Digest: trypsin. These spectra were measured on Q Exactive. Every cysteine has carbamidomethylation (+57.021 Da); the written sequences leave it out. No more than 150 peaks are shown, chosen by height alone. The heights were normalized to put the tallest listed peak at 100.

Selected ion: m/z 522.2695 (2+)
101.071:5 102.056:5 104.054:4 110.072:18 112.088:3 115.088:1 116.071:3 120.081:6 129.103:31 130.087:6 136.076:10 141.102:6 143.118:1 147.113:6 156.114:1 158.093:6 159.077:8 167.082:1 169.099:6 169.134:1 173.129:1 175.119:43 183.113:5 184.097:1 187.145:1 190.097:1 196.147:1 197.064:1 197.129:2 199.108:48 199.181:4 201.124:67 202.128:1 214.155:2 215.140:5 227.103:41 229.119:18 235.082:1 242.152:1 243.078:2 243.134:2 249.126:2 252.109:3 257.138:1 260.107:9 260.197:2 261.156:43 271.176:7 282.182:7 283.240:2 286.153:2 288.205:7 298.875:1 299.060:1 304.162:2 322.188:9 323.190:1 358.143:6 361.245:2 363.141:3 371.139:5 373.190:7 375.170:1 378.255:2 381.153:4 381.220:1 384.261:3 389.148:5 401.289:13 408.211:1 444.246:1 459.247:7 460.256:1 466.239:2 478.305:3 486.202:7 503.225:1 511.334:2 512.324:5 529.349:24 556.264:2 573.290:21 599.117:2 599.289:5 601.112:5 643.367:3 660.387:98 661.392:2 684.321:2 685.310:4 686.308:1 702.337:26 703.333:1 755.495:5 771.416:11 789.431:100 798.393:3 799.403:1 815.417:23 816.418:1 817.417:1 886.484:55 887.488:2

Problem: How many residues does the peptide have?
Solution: Length: 8 residues.

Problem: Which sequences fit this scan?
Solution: DLLENHFR (confidence 0.99)

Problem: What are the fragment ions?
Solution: E immonium (102.056); H immonium (110.072); R-17 immonium (112.088); F immonium (120.081); y1-17 (158.093); y1 (175.119); a2 (201.124); a2+i (202.128); b2 (229.119); y2 (322.188); y2+i (323.190); int. ENH-18 (363.141); int. ENH (381.153); y6(2+) (408.211); y3 (459.247); y4-17 (556.264); y4 (573.290); y5-18 (684.321); y5-17 (685.310); y5-17+i (686.308); y5 (702.337); y6-17 (798.393); y6-17+i (799.403); y6 (815.417); y6+i (816.418); y6+2i (817.417)
Likely also present: SAPEMQIIR [z=2] - b2 (159.077); y2 (288.205); y3 (401.289); y4 (529.349); y5 (660.387); y6 (789.431); y7 (886.484)